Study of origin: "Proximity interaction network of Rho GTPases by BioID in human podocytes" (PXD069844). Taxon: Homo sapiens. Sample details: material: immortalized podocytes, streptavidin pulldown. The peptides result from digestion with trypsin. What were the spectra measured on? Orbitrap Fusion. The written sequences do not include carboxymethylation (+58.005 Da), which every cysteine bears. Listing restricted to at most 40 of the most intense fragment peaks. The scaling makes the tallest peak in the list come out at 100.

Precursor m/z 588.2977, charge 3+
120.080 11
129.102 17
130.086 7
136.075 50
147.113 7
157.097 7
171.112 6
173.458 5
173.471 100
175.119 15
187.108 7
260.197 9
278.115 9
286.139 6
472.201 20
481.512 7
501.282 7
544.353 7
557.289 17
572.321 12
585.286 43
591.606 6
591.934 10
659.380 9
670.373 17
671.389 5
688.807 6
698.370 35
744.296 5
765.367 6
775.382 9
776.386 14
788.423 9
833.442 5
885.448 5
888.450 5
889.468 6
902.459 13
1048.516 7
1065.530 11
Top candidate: RGPCIIYNEDNGIIK (very high)
Mods: only the fixed ones | Formula: C76H123N21O25S | Monoisotopic mass: 1761.8720 Da | Precursor mass error: -0.4 ppm | Matched intensity: 56% | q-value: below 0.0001 | Taxon: Homo sapiens
Peak annotations:
ion	m/z
y1	147.113
y2	260.197
y5	544.353
y6	659.380
y7	788.423
y8	902.459
y9	1065.530
y13^2+	775.382
b4	472.201
b5	585.286
b6	698.370
y1-18	129.102
y1-17	130.086
y8-17	885.448
y9-17	1048.516
a5	557.289
a6	670.373
internal GI	171.112
internal YN	278.115
Imm-Y	136.075